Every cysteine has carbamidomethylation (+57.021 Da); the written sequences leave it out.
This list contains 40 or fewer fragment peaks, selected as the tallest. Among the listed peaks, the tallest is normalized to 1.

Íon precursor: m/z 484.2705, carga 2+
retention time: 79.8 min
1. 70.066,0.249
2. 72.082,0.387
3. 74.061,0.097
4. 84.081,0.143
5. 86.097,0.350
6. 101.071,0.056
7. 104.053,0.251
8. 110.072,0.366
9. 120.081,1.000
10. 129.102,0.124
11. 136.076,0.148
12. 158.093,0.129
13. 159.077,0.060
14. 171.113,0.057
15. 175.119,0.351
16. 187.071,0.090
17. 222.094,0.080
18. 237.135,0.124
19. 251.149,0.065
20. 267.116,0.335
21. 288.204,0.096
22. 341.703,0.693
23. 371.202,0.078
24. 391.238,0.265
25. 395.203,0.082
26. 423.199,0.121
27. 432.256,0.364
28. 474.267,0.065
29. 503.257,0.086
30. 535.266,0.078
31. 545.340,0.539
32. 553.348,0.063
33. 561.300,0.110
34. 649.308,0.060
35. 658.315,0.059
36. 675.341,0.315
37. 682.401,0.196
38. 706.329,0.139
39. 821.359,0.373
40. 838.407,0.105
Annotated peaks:
mz,ion
175.119,y1+ +R
432.256,y4+ +SVA
545.340,y5+ +L
682.401,y6+ +H
341.703,y6++
391.238,y7++ +V
187.071,b2+ +AD
423.199,b4+ +VH
158.093,y1-NH3+
159.077,a2+
395.203,a4+
171.113,internal VA
237.135,internal VH
251.149,internal HL
72.082,imm(V)
86.097,imm(L/I)
110.072,imm(H)
Potential peptides:
#1 ADVHLSVAR [secure]
Formula: C41H70N14O13 | Precursor error: +1.8 ppm | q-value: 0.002 | Observed mass: 966.526 Da | Order not shown by the fragments: A1-D2, S6-A8

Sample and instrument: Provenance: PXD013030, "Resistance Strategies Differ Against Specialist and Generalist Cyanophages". The sample: organism: Synechococcus; treatment: cyanophage infection. Proteolysis: trypsin. Precursors were fragmented using HCD; instrument: Q Exactive.